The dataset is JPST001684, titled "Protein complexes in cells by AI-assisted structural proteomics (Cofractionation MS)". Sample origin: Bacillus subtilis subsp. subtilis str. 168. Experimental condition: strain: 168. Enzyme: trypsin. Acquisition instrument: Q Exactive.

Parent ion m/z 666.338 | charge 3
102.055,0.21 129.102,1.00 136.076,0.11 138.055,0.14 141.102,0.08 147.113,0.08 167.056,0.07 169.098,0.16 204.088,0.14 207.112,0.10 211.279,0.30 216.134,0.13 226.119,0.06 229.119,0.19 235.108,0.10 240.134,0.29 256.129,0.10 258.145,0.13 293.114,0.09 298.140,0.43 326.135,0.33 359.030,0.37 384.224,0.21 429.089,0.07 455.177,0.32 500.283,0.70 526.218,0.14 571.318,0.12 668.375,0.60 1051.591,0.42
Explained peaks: 147.113 (y1 +K) | 500.283 (y4 +PQQ) | 571.318 (y5 +A) | 668.375 (y6 +P) | 1051.591 (y10) | 326.135 (b3 +(-17.03)-QDV) | 455.177 (b4 +E) | 526.218 (b5 +A) | 129.102 (y1-18) | 258.145 (y2-17) | 298.140 (a3) | 141.102 (int(PA-28)) | 169.098 (int(PA)) | 207.112 (int(AY-28)) | 216.134 (int(SK)) | 226.119 (int(PQ)) | 229.119 (int(VE)) | 235.108 (int(AY)) | 256.129 (int(PAS)) | 293.114 (int(YE)) | 384.224 (int(KPAS)) | 102.055 (immonium E) | 136.076 (immonium Y)
Candidates:
* (-17.03)-QDVEAYEKPASKPAPQQK (prob. 0.90)
Formula: C88H137N23O30
Matched intensity: 81%
Source protein: Dihydrolipoyllysine-residue succinyltransferase component of 2-oxoglutarate dehydrogenase complex (odhB, P16263)
Location: 154-171